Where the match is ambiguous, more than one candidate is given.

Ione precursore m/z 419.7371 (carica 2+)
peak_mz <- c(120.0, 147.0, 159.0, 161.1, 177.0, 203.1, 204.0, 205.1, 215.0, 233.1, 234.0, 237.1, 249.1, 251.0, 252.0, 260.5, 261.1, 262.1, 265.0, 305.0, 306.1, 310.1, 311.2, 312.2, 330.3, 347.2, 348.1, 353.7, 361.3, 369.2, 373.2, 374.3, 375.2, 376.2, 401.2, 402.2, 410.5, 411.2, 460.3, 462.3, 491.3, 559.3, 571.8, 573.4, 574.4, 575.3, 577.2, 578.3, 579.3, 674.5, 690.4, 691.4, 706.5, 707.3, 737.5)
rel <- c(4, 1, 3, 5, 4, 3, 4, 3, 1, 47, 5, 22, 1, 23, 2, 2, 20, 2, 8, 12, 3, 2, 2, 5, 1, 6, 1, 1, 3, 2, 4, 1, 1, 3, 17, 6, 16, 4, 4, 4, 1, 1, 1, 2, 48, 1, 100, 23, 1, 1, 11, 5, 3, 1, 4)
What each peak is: 574.4 y5, 737.5 y6, 369.2 y6^2, 265.0 b2, 237.1 a2, 410.5 prec-18^2, 575.3 y5 13C
Rank 1: TYNVTLK
Est. probability: 99%
Error: +0.0 ppm
Backbone bonds with an ion: 2 of 6
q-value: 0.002
Termini: one end was not made by the enzyme

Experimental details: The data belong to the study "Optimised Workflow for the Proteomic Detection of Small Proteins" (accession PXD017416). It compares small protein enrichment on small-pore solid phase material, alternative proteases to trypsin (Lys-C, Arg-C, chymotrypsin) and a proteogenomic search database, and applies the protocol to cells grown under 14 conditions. Sample conditions: organism: Bacillus subtilis; strain: 168 trp+; material: cells; extract: Arg-C digest; method: LTQ Orbitrap Elite, CID. Proteolysis: trypsin. The data were collected using CID fragmentation. Low-resolution MS/MS; allow 0.5 m/z on fragment masses.